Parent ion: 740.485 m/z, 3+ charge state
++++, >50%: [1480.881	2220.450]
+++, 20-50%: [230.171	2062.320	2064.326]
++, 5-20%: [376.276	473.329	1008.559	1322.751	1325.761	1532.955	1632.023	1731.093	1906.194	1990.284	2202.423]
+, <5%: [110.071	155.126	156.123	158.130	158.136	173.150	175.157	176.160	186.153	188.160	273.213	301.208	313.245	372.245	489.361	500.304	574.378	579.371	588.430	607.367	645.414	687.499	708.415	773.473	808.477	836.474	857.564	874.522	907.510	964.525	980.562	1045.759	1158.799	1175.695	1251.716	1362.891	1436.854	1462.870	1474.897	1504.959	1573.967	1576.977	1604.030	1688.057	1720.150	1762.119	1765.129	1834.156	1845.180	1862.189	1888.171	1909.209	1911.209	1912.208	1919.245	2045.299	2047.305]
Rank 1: (+229.16)-AAQK(+229.16)GFNK(+229.16)VVLK(+229.16)
Reliability: 90%
Alternative assignments: nothing close
PTMs: a TMT 6/10/11-plex tag on the N-terminus, a TMT 6/10/11-plex tag on K4, a TMT 6/10/11-plex tag on K8 and a TMT 6/10/11-plex tag on K12 | Matched intensity: 21% | Bond coverage: 10 of 11 | Taxon: Homo sapiens | Precursor neutral mass: 2218.433 Da | Order not fixed by the main ion series: G5-F6
Fragment matches:
230.171	cleaved tag
273.213	a1
301.208	b1
372.245	b2
376.276	y1
489.361	y2
500.304	b3
588.430	y3
687.499	y4
857.564	b4
1158.799	y6
1175.695	b7
1362.891	y8
1504.959	a8
1532.955	b8
1604.030	a9
1632.023	b9
1720.150	y9
1731.093	b10
1919.245	y11

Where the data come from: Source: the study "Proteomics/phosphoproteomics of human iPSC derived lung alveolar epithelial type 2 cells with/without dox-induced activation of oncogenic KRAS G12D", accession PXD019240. The sample analysed here came from Homo sapiens. Enzyme: trypsin. Acquisition instrument: Q Exactive HF-X. These are deconvoluted peaks, so an ion of higher charge, the precursor included, can appear at its 1+ m/z.